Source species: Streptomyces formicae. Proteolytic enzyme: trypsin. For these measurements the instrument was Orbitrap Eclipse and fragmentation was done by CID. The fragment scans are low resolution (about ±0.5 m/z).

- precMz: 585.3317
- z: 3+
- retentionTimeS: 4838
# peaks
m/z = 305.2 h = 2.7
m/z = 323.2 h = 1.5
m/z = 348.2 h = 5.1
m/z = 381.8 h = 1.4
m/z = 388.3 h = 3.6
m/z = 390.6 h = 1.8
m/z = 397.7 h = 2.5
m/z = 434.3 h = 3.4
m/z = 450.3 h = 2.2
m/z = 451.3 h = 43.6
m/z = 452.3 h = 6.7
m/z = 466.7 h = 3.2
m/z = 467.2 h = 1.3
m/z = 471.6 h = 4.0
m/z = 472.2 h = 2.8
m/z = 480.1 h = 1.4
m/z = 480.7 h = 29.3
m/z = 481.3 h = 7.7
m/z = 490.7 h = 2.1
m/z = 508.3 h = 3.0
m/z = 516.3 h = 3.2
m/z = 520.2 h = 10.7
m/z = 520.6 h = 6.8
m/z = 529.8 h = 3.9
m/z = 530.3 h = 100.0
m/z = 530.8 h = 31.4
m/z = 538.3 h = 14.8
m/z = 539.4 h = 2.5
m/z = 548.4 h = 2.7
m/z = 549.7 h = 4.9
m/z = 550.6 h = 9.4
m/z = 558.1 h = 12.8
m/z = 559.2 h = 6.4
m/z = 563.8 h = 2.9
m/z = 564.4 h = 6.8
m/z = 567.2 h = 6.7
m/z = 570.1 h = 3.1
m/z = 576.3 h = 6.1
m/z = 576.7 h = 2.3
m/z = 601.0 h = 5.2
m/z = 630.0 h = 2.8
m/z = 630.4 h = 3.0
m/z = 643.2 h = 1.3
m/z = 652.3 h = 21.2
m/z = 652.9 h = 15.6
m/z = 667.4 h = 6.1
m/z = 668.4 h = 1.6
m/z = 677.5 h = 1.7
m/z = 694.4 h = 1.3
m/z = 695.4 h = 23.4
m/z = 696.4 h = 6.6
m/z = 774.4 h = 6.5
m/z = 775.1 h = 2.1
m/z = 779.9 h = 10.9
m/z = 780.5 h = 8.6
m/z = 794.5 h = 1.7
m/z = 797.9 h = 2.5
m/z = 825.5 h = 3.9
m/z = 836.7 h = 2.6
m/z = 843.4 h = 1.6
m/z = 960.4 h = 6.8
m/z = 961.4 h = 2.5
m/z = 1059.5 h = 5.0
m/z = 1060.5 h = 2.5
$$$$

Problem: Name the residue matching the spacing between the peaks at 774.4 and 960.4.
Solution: The separation is 186.0, consistent with tryptophan (W) at residue mass 186.1.

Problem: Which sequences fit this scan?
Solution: [TMTpro]-EPGGEWVIMK[TMTpro] - confident, 99%

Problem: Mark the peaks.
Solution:
* 451.3 = y(1)+
* 695.4 = y(3)+
* 794.5 = y(4)+
* 397.7 = y(4)++
* 774.4 = b(5)+
* 960.4 = b(6)+
* 480.7 = b(6)++
* 1059.5 = b(7)+
* 530.3 = b(7)++
* 452.3 = y(1)+ isotope
* 696.4 = y(3)+ isotope
* 961.4 = b(6)+ isotope
* 1060.5 = b(7)+ isotope